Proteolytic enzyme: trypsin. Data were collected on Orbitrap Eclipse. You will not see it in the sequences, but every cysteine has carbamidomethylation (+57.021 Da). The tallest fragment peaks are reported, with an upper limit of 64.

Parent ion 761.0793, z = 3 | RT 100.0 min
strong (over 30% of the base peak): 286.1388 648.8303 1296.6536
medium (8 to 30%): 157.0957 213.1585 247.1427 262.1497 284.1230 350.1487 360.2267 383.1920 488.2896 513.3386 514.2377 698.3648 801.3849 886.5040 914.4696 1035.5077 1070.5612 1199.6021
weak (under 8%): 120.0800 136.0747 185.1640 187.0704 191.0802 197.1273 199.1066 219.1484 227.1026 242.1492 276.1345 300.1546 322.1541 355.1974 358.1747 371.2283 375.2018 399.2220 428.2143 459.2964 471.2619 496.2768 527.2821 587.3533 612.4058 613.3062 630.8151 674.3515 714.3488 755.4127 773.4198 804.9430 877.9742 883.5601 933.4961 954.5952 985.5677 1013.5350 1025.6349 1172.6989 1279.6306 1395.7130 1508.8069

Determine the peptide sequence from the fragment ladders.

Given a precursor m/z of 761.0793 and a charge of 3+, the neutral mass equals 2280.216 Da.

The y series goes from the C-terminus, and its starting value is water plus a proton (19.018):
y2 262.1497: +243.1319 = perhaps D + K, or R + S (order unknown)
y4 514.2377: +252.0880 = perhaps D + H (order unknown)
y5 613.3062: +99.0685 = V
y6 714.3488: +101.0426 = T
y7 801.3849: +87.0361 = S
y8 914.4696: +113.0847 = L/I
y9 1013.5350: +99.0654 = V
y10 1070.5612: +57.0262 = G
y11 1199.6021: +129.0409 = E
y12 1296.6536: +97.0515 = P
y13 1395.7130: +99.0594 = V
y14 1508.8069: +113.0939 = L/I
Step from the final y ion to the whole peptide (MH+): 772.42 = an unread stretch

Take a proton (1.007) as the start and read the b series from the N-terminus:
b? 157.0957: +156.0884 = perhaps R, or G + V (order unknown)
b? 286.1388: +129.0431 = E
b? 399.2220: +113.0832 = L/I
b? 527.2821: +128.0601 = Q
b? 674.3515: +147.0694 = F
b? 773.4198: +99.0683 = V
b? 886.5040: +113.0842 = L/I
b? 985.5677: +99.0637 = V

What the steps support is <156.0884>ELQFVLVPEGVLSTV<252.0880><243.1319>; they leave the rest open. I and L are not distinguished.

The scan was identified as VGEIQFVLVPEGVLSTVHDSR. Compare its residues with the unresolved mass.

The gap of 156.0884 is VG, calculated 156.090.
The gap of 252.0880 is HD, calculated 252.086.
The gap of 243.1319 is SR, calculated 243.133.
Its calculated mass is 2280.211 Da, and the precursor gives 2280.216.

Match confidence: almost certain
Interpreted peaks: y12 at 1296.6536 | y12++ at 648.8303 | b3 at 286.1388 | y8 at 914.4696 | y7 at 801.3849 | internal FVL at 360.2267 | y2 at 262.1497 | y10 at 1070.5612 | y13++ at 698.3648 | internal FV at 247.1427 | b2 at 157.0957 | b8 at 886.5040 | internal VPEG at 383.1920 | internal VL at 213.1585 | y11 at 1199.6021 | internal IQFV at 488.2896 | internal PEG at 284.1230 | y4 at 514.2377 | internal IQ at 242.1492 | b4 at 399.2220 | internal QFV at 375.2018 | a4 at 371.2283 | y6 at 714.3488 | internal VL-CO at 185.1640 | b7 at 773.4198 | internal GE at 187.0704 | y13 at 1395.7130 | internal GEI at 300.1546 | b6 at 674.3515 | internal QF at 276.1345 | internal PE at 227.1026 | b9 at 985.5677 | y5 at 613.3062 | y16++ at 877.9742 | internal PE-CO at 199.1066 | internal FV-CO at 219.1484 | immonium F at 120.0800 | y14 at 1508.8069 | internal PEGVL at 496.2768 | internal FVLV at 459.2964 | b5 at 527.2821 | y12-NH3 at 1279.6306 | internal GEIQ at 428.2143 | internal VP at 197.1273 | y9 at 1013.5350 | y17-NH3++ at 933.4961